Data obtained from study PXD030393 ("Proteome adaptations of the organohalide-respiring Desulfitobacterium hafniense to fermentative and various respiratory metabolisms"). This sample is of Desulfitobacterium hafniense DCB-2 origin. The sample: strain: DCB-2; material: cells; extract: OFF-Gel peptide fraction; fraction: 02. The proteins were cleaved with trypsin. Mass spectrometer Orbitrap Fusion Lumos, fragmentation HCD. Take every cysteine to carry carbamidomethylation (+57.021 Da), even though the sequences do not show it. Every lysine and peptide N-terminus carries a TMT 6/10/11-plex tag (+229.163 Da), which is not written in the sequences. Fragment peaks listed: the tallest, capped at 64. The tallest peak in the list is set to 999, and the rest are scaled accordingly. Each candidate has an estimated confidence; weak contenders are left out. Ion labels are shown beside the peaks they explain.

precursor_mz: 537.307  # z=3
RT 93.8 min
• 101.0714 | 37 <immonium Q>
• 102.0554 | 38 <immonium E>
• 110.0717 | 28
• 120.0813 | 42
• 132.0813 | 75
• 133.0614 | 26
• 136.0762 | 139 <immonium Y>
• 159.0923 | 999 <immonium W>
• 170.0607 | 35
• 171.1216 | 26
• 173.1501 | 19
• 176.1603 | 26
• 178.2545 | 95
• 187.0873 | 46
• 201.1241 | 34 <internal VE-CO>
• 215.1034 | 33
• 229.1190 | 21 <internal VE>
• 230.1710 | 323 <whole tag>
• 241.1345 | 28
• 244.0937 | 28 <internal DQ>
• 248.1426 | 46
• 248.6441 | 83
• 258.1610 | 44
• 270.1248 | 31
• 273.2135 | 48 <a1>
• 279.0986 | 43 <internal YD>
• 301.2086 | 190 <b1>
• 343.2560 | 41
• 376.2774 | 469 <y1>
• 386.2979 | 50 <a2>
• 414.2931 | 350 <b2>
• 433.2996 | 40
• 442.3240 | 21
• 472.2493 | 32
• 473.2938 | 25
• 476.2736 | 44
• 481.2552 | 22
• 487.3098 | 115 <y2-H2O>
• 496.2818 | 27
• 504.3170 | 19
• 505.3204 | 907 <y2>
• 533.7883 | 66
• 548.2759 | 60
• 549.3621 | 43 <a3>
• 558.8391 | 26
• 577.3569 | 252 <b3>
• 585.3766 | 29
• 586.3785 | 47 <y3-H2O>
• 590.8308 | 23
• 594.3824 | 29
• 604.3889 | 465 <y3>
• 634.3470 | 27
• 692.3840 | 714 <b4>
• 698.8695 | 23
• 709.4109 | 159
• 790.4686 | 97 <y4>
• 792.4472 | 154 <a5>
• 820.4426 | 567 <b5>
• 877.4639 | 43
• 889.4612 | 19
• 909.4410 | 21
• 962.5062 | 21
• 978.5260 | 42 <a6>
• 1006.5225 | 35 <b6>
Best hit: ALYDQWVEK, 0.99
Share of listed intensity explained: 81% | Bond coverage: 8 of 8 | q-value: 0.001 | Termini: one end was not made by the enzyme | Residues the ladder does not order: none